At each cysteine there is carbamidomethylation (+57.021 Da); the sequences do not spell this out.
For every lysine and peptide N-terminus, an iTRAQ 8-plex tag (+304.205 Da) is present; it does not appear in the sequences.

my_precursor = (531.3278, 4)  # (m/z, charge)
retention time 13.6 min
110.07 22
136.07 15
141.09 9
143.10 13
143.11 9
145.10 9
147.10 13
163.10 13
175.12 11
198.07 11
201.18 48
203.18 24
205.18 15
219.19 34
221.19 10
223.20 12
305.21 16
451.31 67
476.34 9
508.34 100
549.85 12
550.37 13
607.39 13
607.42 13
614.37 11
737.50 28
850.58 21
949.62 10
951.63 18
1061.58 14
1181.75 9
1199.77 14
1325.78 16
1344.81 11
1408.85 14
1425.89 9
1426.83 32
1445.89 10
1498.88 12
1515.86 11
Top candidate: KITFTGSTAVGK
How sure: 99%
Close rivals: none
PTMs: only the fixed ones
Molecular formula: C75[13C]21H164N23[15N]3O26
Precursor mass error: -4.9 ppm
Share of listed intensity explained: 49%
Backbone bonds with an ion: 8 of 11
Source protein: Succinate-semialdehyde dehydrogenase (Ahy_A07g035935, A0A445CEU3)
Protein's organism: Arachis hypogaea
Labelled peaks:
- y1, 451.31
- y2, 508.34
- y3, 607.39
- b1, 737.50
- b2, 850.58
- b3, 951.63
- b4++, 549.85
- b5, 1199.77
- b9, 1515.86
- b5-H2O, 1181.75
- b7-H2O, 1325.78
- b8-H2O, 1426.83
- b9-NH3, 1498.88
- tag ion, 305.21

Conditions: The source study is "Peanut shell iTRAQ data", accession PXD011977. organism=Arachis hypogaea. Sample details: run type: fraction series; material: shell; extract: high-pH reversed-phase peptide fraction; itraq channels: mixed treatment conditions. The protein sample was treated with trypsin for digestion. Spectra from TripleTOF 5600.